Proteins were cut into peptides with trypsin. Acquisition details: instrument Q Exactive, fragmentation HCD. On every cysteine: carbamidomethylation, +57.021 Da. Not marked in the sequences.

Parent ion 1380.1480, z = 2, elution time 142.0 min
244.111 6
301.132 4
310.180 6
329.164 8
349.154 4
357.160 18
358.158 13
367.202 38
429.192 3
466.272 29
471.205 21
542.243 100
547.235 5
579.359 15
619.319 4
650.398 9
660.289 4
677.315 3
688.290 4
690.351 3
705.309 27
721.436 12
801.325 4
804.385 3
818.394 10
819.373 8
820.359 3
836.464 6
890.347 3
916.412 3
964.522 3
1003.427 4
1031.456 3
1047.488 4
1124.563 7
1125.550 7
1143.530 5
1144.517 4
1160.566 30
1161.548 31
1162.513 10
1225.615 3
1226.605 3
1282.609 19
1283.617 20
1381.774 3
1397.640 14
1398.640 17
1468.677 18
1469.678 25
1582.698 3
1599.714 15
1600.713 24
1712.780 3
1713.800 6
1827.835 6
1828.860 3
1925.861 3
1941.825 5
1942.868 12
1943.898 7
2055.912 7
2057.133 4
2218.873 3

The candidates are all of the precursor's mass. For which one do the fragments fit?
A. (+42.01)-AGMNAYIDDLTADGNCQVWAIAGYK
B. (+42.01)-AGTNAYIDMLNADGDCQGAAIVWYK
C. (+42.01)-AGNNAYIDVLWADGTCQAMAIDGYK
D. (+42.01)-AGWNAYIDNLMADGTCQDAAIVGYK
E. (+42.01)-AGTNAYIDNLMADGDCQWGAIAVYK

(D)

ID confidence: 0.99
Peak identities: 244.111 (internal GW), 301.132 (internal WN), 310.180 (y2), 329.164 (a3), 349.154 (internal NAY), 357.160 (b3), 358.158 (internal GWN), 367.202 (y3), 429.192 (internal GWNA), 466.272 (y4), 471.205 (b4), 542.243 (b5), 579.359 (y5), 650.398 (y6), 677.315 (a6), 688.290 (b6-NH3), 705.309 (b6), 721.436 (y7), 818.394 (b7), 836.464 (y8), 964.522 (y9), 1124.563 (y10), 1143.530 (b10-NH3), 1160.566 (b10), 1225.615 (y11), 1397.640 (y13), 1398.640 (y13 M+1), 1468.677 (y14), 1469.678 (y14 M+1), 1582.698 (y15-NH3), 1599.714 (y15), 1600.713 (y15 M+1)